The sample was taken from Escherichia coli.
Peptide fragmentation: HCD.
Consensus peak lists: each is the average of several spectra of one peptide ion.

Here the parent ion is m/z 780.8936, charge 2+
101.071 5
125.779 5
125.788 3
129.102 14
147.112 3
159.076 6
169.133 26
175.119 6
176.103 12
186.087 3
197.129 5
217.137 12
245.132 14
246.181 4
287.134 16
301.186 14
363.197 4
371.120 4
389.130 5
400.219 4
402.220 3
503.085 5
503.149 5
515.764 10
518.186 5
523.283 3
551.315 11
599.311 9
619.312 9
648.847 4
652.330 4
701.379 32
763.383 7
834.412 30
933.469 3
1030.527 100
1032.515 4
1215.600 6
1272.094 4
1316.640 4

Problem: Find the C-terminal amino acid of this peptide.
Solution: Arginine, R.

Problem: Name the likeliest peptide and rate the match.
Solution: LMTGQPVSQQQSTR
Est. probability: 99%

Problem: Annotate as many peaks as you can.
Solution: y1 (175.119), y3 (363.197), y5 (619.312), y7 (834.412), y8 (933.469), y9 (1030.527), y9++ (515.764), y11 (1215.600), y12 (1316.640), b2 (245.132), y11-H2O++ (599.311), a2 (217.137), int TG (159.076), int PV-CO (169.133), int GQ (186.087), int PV (197.129), int TGQ (287.134), imm. Q (101.071)